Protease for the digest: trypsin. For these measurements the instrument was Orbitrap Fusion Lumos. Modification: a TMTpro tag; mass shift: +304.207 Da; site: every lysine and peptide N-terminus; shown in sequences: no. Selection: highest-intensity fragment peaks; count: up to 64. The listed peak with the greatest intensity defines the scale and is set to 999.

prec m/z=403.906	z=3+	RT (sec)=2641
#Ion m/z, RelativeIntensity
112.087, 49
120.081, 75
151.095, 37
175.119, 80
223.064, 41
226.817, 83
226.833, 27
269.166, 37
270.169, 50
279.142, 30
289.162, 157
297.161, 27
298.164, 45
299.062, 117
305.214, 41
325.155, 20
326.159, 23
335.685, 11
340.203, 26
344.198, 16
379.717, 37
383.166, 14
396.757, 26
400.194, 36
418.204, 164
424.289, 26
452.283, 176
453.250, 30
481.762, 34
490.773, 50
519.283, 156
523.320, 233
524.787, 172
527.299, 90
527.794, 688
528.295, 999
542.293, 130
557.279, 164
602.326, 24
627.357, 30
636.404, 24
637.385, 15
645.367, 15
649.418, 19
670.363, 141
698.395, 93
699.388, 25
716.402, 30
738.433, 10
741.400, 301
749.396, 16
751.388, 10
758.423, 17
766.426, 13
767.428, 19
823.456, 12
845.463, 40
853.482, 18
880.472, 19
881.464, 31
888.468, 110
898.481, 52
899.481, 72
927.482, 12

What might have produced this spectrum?
FAIREGGR
Posterior probability: 99%

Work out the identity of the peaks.
y1 at 175.119, y3 at 289.162, y4 at 418.204, y6(2+) at 344.198, y7 at 758.423, y7(2+) at 379.717, b1 at 452.283, b2 at 523.320, b3 at 636.404, b4(2+) at 396.757, y4-18 at 400.194, y5-17 at 557.279, y5-17(2+) at 279.142, y6-17 at 670.363, y6-17(2+) at 335.685, y7-17 at 741.400, a1 at 424.289, R-17 immonium at 112.087, F immonium at 120.081, intact tag at 305.214

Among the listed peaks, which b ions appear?
b1, b2, b3 and b4.

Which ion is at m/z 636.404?
m/z 636.404 corresponds to b3, i.e. the first 3 residues (FAI), charge 1+.

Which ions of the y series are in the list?
y1, y3, y4, y6 and y7.